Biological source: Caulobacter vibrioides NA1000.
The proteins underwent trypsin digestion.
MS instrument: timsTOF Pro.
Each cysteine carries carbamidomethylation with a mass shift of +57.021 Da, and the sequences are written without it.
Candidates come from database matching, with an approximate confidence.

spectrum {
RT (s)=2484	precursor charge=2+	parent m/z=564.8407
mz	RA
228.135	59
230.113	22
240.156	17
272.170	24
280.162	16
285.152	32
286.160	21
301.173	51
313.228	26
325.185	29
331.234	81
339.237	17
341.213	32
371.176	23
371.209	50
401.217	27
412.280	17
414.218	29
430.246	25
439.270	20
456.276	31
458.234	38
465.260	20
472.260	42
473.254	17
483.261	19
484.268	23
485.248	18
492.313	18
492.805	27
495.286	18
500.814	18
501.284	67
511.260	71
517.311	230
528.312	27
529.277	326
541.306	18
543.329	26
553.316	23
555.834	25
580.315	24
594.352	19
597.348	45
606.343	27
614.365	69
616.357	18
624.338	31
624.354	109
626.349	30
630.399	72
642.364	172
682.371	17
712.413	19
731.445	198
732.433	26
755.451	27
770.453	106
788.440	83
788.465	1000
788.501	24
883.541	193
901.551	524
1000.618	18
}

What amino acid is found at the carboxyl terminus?
Lysine, written K.

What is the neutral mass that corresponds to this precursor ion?
Neutral mass: 1127.667 Da; formula: (m/z − 1.00728) × 2.

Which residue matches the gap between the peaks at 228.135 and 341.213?
The gap is 113.078, which matches leucine or isoleucine (L/I), residue mass 113.084.

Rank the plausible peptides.
GAVIGTLWAIK
How sure: confident

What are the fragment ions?
788.465 is y7; 901.551 is y8; 517.311 is y4; 731.445 is y6; 883.541 is y8-H2O; 770.453 is y7-H2O; 331.234 is y3; 630.399 is y5; 228.135 is b3; 371.209 is internal LWA; 341.213 is b4; 401.217 is internal TLW; 555.834 is precursor-H2O^2; 500.814 is y9^2; 1000.618 is y9

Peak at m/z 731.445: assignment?
m/z 731.445 is due to y6, that is, the last 6 residues (TLWAIK), charge 1+.